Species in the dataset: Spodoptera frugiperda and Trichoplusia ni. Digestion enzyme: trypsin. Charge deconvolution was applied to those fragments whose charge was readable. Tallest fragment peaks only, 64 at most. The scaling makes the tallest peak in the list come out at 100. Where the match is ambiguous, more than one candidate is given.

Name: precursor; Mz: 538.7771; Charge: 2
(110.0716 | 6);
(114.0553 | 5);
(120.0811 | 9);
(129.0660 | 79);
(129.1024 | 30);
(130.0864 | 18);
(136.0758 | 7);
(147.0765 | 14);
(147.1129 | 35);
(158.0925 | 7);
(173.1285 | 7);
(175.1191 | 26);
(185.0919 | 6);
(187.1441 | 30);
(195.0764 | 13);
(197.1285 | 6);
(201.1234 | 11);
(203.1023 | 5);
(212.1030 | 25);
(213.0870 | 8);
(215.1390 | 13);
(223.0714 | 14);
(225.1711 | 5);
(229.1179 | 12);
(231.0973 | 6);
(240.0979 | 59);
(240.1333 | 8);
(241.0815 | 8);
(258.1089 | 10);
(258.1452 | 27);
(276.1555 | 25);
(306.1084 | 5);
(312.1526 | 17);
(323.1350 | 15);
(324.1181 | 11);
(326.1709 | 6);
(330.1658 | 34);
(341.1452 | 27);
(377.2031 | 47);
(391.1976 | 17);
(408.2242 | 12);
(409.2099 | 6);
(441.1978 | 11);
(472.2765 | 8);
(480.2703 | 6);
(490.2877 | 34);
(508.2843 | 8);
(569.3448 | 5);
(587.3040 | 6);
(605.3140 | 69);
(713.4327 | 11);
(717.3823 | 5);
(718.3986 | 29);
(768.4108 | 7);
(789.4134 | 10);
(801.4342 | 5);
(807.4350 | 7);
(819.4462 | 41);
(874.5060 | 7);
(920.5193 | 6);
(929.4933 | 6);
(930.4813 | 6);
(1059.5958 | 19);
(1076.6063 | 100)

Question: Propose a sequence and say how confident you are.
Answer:
  EQTLDLTEK, very strong, 99%

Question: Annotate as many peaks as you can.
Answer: [(129.10, "y1-H2O"), (130.09, "y1-NH3"), (147.11, "y1"), (187.14, "internal TL-CO"), (197.13, "internal TL-H2O"), (201.12, "internal LD-CO"), (203.10, "internal TE-CO"), (213.09, "internal TE-H2O"), (215.14, "internal TL"), (229.12, "internal LD"), (231.10, "internal TE"), (240.10, "b2-H2O"), (241.08, "b2-NH3"), (258.11, "b2"), (258.15, "y2-H2O"), (276.16, "y2"), (330.17, "internal TLD"), (341.15, "b3-H2O"), (377.20, "y3"), (472.28, "y4-H2O"), (490.29, "y4"), (587.30, "y5-H2O"), (605.31, "y5"), (718.40, "y6"), (801.43, "y7-H2O"), (819.45, "y7"), (929.49, "y8-H2O"), (930.48, "y8-NH3")]

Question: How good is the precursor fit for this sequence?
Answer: Calculated m/z: 538.7771; error: -0.1 ppm.

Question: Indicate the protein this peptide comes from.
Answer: Nucleolar protein 14 homolog (LOC118270217, A0A9R0D6I3, Spodoptera frugiperda), residues 209 to 217 (shared; other genes: 1).